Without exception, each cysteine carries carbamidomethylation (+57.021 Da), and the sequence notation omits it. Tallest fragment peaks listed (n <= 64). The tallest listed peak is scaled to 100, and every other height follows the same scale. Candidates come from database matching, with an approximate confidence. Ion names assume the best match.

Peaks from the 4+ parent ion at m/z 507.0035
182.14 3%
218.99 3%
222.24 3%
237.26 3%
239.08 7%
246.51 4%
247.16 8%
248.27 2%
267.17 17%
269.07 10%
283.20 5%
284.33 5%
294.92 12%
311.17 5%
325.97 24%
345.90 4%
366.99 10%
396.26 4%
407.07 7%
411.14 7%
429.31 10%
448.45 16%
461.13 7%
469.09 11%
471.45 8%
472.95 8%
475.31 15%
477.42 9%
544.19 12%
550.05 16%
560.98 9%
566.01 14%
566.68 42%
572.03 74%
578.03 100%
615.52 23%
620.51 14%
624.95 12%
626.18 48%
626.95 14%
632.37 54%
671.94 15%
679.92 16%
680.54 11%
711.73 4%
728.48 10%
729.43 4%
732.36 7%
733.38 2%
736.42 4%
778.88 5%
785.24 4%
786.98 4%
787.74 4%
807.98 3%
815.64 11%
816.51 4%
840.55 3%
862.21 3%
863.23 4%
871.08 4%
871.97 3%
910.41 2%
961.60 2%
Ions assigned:
ion	m/z
a2	283.20
b2	311.17
y6(2+) or y9(3+)	366.99
y11(3+)	448.45
b4	469.09
y9(2+)	550.05
y10(2+)	615.52
y11(2+)	671.94
y12(2+)	728.48
y6	732.36
y6 isotope	733.38
y13(2+)	778.88
y8	961.60
Matches:
#1 M[Oxidation]YTGTILMHQTSVHVYK | fair
#2 MYTGTILM[Oxidation]HQTSVHVYK | speculative
Same sequence; the site is what is uncertain.
Protein: Putative aminopeptidase YhfE (yhfE, O07603); Neutral mass: 2023.985 Da

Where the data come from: The biological source of the sample is Bacillus subtilis subsp. subtilis str. 168. Sample conditions: strain: 168; material: cells; medium: LB; extract: anti-FLAG affinity pull-down, in-gel tryptic digest. Protein cleavage by trypsin. Acquisition was done on Q Exactive Plus. Low-resolution MS/MS; allow 0.5 m/z on fragment masses.